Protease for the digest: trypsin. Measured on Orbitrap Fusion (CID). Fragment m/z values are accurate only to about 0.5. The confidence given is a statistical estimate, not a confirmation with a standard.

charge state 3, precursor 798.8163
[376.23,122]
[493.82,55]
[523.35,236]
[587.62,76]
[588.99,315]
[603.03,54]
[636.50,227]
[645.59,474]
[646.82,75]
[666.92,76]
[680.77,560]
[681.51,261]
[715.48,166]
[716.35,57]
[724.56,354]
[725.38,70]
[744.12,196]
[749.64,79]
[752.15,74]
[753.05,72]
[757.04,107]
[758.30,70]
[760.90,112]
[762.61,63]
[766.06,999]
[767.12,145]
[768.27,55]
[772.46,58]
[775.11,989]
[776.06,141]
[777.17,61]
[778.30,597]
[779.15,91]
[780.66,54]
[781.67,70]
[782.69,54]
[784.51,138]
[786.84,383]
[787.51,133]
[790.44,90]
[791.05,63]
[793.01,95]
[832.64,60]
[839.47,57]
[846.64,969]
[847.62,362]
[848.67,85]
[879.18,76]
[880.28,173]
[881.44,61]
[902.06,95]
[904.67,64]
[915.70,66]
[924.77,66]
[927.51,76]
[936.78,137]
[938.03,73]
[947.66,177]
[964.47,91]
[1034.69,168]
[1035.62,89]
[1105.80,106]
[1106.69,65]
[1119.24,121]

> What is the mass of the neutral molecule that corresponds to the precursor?
Taking the proton mass 1.00728 off the m/z and then multiplying by 3 gives 2393.427 Da.

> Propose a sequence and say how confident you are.
(tmt)-K(tmt)PSYNQLASTPIIFK(tmt)
ID confidence: 99%
Lower-ranked matches: n/a

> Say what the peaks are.
376.23 is y1, 523.35 is y2, 588.99 is b6^2, 636.50 is y3, 645.59 is b7^2, 680.77 is b8^2, 715.48 is b9-H2O^2, 724.56 is b9^2, 749.64 is y4, 766.06 is b10-H2O^2, 775.11 is b10^2, 793.01 is parent-H2O^3, 846.64 is y5, 847.62 is y5 13C, 880.28 is b12^2, 904.67 is y14^2, 936.78 is b13^2, 947.66 is y6, 1034.69 is y7, 1035.62 is y7 13C, 1105.80 is y8, 1106.69 is y8 13C

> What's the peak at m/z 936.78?
The annotation at m/z 936.78 is b13^2, which stands for the first 13 residues (KPSYNQLASTPII), charge 2+.

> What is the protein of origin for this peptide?
Breast cancer type 2 susceptibility protein (BRCA2, P51587), residues 68 to 82.